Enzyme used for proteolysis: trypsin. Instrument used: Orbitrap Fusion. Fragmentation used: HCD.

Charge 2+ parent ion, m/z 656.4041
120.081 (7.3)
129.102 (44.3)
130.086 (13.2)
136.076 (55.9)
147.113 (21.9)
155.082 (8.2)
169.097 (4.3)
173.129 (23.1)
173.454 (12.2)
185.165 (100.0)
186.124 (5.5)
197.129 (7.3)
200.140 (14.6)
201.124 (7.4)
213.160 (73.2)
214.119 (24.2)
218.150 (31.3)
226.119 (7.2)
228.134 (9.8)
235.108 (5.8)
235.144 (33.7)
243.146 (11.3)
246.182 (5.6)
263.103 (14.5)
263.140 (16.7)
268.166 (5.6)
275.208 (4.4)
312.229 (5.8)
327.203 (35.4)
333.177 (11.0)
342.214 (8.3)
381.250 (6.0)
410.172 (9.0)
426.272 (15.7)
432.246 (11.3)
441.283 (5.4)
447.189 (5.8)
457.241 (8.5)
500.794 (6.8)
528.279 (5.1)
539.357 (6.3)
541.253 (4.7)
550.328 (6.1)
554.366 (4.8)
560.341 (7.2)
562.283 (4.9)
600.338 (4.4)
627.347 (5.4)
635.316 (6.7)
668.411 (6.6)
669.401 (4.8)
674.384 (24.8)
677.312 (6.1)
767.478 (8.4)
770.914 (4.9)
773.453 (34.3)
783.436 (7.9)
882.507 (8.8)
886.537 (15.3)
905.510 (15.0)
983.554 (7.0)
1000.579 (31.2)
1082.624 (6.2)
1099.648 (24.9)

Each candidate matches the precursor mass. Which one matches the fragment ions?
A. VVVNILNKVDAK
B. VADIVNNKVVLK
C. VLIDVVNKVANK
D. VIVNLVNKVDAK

VIVNLVNKVDAK, option D. How many b and y ions does each candidate match? 6 for A, 1 for B, 5 for C and 16 for D.

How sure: 99%
Annotated peaks: y1-H2O+ 129.102, y1-NH3+ 130.086, y1+ 147.113, a2+ 185.165, int VN-CO 186.124, y2-H2O+ 200.140, y2-NH3+ 201.124, b2+ 213.160, int VN 214.119, y2+ 218.150, int NL 228.134, int NK 243.146, b3+ 312.229, int IVN 327.203, y3+ 333.177, int VNK 342.214, b4+ 426.272, y4+ 432.246, int VNKV 441.283, int NKVD 457.241, y9++ 500.794, b5+ 539.357, y10++ 550.328, y5+ 560.341, y6+ 674.384, y7+ 773.453, y8+ 886.537, y9-NH3+ 983.554, y9+ 1000.579, y10-NH3+ 1082.624, y10+ 1099.648